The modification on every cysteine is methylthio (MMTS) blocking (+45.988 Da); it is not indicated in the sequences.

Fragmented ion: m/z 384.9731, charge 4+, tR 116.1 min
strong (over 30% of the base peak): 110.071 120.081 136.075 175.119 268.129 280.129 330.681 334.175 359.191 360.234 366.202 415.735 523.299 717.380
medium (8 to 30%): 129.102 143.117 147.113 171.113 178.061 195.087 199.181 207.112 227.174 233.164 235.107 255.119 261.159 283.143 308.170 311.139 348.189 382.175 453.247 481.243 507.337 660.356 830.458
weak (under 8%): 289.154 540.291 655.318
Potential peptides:
  VAYFLILGHYGKR (confidence 0.99)
Modified residues: none
Precursor error: +1.3 ppm
Share of listed intensity explained: 75%
Cleavages seen: 9 of 12
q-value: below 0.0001
Protein match: Very-long-chain enoyl-CoA reductase (TSC13, Q99190)
Position in protein: 129-141
Organism: Saccharomyces cerevisiae
Residues the ladder does not order: V1-A2, G11-K12
What each peak is:
mz,ion
110.07,H immonium
120.08,F immonium
136.08,Y immonium
143.12,a2
171.11,b2
175.12,y1
195.09,internal-GH
199.18,internal-LI-CO
207.11,internal-AY-CO
227.17,internal-LI
233.16,internal-FL-CO
235.11,internal-AY
261.16,internal-FL
283.14,internal-YF-CO
308.17,internal-LGH
311.14,internal-YF
330.68,y5^2
334.18,b3
359.19,y6^2
360.23,y3
382.18,internal-AYF
415.74,y7^2
453.25,a4
481.24,b4
523.30,y4
660.36,y5
717.38,y6
830.46,y7

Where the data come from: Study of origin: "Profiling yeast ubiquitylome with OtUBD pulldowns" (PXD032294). This one is from Saccharomyces cerevisiae. Recorded for this sample: material: whole cell lysate, affinity pulldown eluate; medium: YPD; time: mid-exponential phase. Digestion protease: trypsin. Acquisition instrument: Q Exactive.